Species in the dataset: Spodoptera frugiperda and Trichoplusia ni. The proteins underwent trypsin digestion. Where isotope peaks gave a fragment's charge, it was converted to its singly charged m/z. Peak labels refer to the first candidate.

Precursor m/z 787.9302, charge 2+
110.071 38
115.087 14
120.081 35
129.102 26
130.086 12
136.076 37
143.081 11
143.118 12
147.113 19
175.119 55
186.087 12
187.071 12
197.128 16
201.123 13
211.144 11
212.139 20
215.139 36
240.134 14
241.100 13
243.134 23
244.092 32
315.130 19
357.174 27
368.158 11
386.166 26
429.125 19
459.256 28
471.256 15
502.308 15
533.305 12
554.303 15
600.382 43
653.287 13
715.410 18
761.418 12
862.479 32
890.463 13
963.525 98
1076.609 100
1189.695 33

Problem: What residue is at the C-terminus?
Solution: Arginine (R).

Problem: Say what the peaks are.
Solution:
- y1 +R, 175.119
- y5, 600.382
- y6 +D, 715.410
- y7 +F, 862.479
- y8 +T, 963.525
- y9 +L, 1076.609
- y10 +I, 1189.695
- b2 +AA, 143.081
- b5 +GGE, 386.166
- b5-H2O, 368.158
- a2, 115.087
- AGG internal, 186.087
- GE internal, 187.071
- LT-H2O internal, 197.128
- LT internal, 215.139
- EI internal, 243.134
- DQ internal, 244.092
- AGGE internal, 315.130
- DQL internal, 357.174
- imm F, 120.081

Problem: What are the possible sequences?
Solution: AAGGEILTFDQLALR
Est. probability: 99%

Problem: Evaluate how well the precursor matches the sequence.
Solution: The theoretical m/z is 787.9305, which gives an error of -0.4 ppm.